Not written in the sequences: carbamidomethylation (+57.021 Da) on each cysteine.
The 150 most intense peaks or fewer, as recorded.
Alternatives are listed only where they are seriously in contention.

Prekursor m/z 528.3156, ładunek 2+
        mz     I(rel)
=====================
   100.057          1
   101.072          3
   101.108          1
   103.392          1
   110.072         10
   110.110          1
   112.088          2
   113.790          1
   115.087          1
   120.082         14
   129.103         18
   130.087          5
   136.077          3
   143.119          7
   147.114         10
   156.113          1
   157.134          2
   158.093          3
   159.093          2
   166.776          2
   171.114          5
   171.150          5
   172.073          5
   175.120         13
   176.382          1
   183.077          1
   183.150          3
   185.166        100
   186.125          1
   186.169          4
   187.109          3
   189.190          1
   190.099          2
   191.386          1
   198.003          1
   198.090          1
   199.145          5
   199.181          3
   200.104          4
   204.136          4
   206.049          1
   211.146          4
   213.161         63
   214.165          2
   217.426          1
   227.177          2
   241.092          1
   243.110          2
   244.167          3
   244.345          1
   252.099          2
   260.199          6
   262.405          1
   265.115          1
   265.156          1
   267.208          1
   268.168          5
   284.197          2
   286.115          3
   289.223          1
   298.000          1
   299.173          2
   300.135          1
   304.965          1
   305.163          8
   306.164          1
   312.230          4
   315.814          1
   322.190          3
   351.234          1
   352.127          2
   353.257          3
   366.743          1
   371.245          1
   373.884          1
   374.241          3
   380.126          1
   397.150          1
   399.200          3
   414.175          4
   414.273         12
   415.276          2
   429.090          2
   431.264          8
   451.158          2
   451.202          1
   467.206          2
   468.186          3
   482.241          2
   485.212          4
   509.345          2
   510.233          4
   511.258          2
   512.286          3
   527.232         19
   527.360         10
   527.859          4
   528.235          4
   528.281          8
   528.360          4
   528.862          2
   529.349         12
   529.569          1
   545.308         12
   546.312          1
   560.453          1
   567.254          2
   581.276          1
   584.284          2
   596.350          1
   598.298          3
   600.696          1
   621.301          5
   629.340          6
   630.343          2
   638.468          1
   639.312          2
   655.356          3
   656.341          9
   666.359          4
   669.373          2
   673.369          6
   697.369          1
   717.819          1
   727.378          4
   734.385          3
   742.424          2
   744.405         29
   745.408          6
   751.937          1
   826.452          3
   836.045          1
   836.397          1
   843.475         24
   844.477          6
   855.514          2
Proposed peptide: VLVAQNGNIK, probability 0.99
PTMs: none | Mass error: +3.0 ppm | Share of listed intensity explained: 56% | Taxon: Homo sapiens | Observed mass: 1054.617 Da | Order taken from the database: V1-L2
Matched peaks:
m/z 101.07: Q immonium
m/z 101.11: K immonium
m/z 129.10: y1-H2O
m/z 130.09: y1-NH3
m/z 143.12: int. VA-CO
m/z 147.11: y1
m/z 171.11: int. VA
m/z 172.07: int. NG
m/z 185.17: a2
m/z 186.17: a2+i
m/z 200.10: int. AQ
m/z 213.16: b2
m/z 214.17: b2+i
m/z 243.11: int. QN
m/z 260.20: y2
m/z 284.20: int. LVA
m/z 286.12: int. NGN
m/z 299.17: int. VAQ
m/z 300.14: int. QNG
m/z 312.23: b3
m/z 374.24: y3
m/z 399.20: int. NGNI
m/z 414.18: int. QNGN
m/z 431.26: y4
m/z 545.31: y5
m/z 546.31: y5+i
m/z 656.34: y6-NH3
m/z 673.37: y6
m/z 727.38: y7-NH3
m/z 744.41: y7
m/z 745.41: y7+i
m/z 826.45: y8-NH3
m/z 843.48: y8
m/z 844.48: y8+i

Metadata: Source organism: Homo sapiens. Recorded for this sample: clinical group: histologically normal; time: adult; material: B cells; extract: basic reversed-phase peptide fractionation; method: basic reversed-phase fractionation, LTQ Orbitrap Velos; fraction: 26. The peptide ions were fragmented by HCD.